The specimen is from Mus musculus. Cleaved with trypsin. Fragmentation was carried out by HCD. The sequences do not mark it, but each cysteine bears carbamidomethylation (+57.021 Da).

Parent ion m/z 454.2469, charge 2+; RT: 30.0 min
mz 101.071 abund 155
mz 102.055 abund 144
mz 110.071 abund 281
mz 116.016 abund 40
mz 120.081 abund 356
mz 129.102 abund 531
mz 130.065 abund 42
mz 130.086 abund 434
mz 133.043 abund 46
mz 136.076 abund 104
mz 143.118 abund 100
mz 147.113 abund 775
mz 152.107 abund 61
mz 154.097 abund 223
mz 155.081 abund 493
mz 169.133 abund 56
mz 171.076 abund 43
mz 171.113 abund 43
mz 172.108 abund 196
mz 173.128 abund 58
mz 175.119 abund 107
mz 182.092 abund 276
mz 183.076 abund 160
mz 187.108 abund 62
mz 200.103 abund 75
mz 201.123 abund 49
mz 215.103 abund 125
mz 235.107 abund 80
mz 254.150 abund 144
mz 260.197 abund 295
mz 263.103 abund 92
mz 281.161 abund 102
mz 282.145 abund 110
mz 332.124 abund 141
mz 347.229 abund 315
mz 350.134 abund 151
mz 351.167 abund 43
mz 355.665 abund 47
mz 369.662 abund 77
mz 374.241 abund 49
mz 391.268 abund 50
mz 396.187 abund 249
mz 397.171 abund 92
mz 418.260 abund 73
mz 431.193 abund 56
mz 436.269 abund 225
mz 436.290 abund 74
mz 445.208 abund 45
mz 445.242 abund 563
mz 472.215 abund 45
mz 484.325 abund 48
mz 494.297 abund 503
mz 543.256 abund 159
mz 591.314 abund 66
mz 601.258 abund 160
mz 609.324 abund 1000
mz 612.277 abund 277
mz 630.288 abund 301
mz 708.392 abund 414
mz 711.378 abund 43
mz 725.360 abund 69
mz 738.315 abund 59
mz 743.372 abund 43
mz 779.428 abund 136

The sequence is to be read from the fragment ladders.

The precursor has m/z 454.2469 and charge 2+, which gives a neutral mass of 906.479 Da.

y-ion ladder, read starting at the C-terminus, from H2O plus a proton (19.018):
y1 147.113: +128.095 = K
y2 260.197: +113.084 = L/I
y3 347.229: +87.032 = S
y4 494.297: +147.068 = F
y5 609.324: +115.027 = D
y6 708.392: +99.068 = V
y7 779.428: +71.036 = A
Going from the last y ion to the whole peptide (MH+): 128.06 = Q

The peptide assignment is QAVDFSLK, for which the calculated mass is 906.481 Da. Note that the steps do not separate L from I.

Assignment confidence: 0.99
Assignments: 147.113 y1, 260.197 y2, 347.229 y3, 494.297 y4, 609.324 y5, 708.392 y6, 779.428 y7, 200.103 b2, 129.102 y1-H2O, 130.086 y1-NH3, 591.314 y5-H2O, 182.092 b2-H2O, 183.076 b2-NH3, 281.161 b3-H2O, 282.145 b3-NH3, 396.187 b4-H2O, 397.171 b4-NH3, 543.256 b5-H2O, 630.288 b6-H2O, 743.372 b7-H2O, 101.071 a1, 172.108 a2, 445.242 prec-H2O(2+), 143.118 int AV-CO, 171.113 int AV, 173.128 int SL-CO, 187.108 int VD-CO, 201.123 int SL, 215.103 int VD, 235.107 int FS, 263.103 int DF, 332.124 int DFS-H2O, 350.134 int DFS, 120.081 imm(F)